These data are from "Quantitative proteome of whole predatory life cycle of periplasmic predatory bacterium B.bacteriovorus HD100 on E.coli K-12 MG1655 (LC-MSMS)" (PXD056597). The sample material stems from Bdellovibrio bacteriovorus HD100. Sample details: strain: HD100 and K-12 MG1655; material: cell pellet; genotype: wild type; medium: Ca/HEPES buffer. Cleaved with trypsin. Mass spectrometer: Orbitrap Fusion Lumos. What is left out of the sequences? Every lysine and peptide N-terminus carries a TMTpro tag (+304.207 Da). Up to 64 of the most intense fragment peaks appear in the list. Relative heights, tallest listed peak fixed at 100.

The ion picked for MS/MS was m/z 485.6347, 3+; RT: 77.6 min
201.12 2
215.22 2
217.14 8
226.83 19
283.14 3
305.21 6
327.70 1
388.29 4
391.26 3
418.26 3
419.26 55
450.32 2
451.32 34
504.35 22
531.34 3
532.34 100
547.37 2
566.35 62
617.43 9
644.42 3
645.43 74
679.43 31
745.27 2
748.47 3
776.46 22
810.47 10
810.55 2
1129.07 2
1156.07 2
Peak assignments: y1 = 451.32; y2 = 566.35; y3 = 679.43; y4 = 810.47; b1 = 419.26; b2 = 532.34; b3 = 645.43; b4 = 776.46; a1 = 391.26; a2 = 504.35; a3 = 617.43; a4 = 748.47; whole tag = 305.21
Leading candidate: NLLMLDK
Conf.: 98%
Mods: only the fixed ones
Elemental formula: C53[13C]14H117N11[15N]4O17S
Monoisotopic mass: 1453.8824 Da
Error: -0.1 ppm
Matched intensity: 88%
Cleavages seen: 6 of 6
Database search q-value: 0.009
From protein: Mg2+ and Co2+ transporter (corB, Q6MP82)
Location: 185-191
Organism: Bdellovibrio bacteriovorus
Observed mass: 1453.882 Da
Order not fixed by the main ion series: none